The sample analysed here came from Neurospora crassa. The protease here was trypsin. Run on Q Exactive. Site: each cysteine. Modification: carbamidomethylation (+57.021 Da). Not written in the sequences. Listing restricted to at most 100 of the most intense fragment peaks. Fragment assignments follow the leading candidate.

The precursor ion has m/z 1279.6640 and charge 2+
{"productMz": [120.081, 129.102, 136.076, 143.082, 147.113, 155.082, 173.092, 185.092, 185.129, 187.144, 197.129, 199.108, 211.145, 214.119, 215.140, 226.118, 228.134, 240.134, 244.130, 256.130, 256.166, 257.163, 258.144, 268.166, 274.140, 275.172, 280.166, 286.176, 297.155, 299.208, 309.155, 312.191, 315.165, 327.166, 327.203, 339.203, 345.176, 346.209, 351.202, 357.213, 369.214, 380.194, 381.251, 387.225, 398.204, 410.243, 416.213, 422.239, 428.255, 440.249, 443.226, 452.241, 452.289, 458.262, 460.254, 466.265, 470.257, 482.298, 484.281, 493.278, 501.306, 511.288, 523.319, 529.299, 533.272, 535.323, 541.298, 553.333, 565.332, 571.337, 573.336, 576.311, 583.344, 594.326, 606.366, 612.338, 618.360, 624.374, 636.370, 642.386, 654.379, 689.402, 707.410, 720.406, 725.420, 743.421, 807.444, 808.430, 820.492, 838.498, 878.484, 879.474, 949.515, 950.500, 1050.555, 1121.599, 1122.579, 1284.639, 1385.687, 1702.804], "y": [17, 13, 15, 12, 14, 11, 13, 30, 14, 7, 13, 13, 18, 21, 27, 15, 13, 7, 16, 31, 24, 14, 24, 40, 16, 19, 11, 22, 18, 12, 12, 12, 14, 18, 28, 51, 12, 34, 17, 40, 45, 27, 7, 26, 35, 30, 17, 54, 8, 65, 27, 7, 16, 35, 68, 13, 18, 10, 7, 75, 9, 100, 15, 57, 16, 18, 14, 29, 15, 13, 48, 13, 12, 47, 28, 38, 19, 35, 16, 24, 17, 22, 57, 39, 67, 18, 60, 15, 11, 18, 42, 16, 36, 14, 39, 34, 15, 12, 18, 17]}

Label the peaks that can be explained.
120.081 = Imm-F | 129.102 = y1-18 | 136.076 = Imm-Y | 143.082 = b2 | 147.113 = y1 | 155.082 = internal TA-18 | 173.092 = internal TA | 185.129 = internal AL | 187.144 = internal LT-28 | 197.129 = internal LT-18 | 215.140 = internal LT | 226.118 = internal ATA-18 | 228.134 = internal LN | 244.130 = internal ATA | 256.130 = internal TTA-18 | 256.166 = b3 | 257.163 = y2-18 | 258.144 = y2-17 | 268.166 = internal ALT-18 | 274.140 = internal TTA | 275.172 = y2 | 286.176 = internal ALT | 315.165 = internal ATAA | 339.203 = b4-18 | 346.209 = y3 | 357.213 = b4 | 387.225 = internal ALTT | 440.249 = b5-18 | 443.226 = y4-17 | 458.262 = b5 | 460.254 = y4 | 501.306 = a6 | 511.288 = b6-18 | 529.299 = b6 | 573.336 = y5 | 624.374 = b7-18 | 642.386 = b7 | 720.406 = y6 | 725.420 = b8-18 | 743.421 = b8 | 807.444 = y7 | 838.498 = b9-18 | 878.484 = y8 | 949.515 = y9 | 1050.555 = y10 | 1121.599 = y11 | 1385.687 = y13

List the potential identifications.
AALTTALTISTETYATAASFLNAQK, 0.99

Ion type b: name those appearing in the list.
b2, b3, b4, b5, b6, b7 and b8.

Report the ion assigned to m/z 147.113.
m/z 147.113 is identified as y1, representing the last residue (K), charge 1+.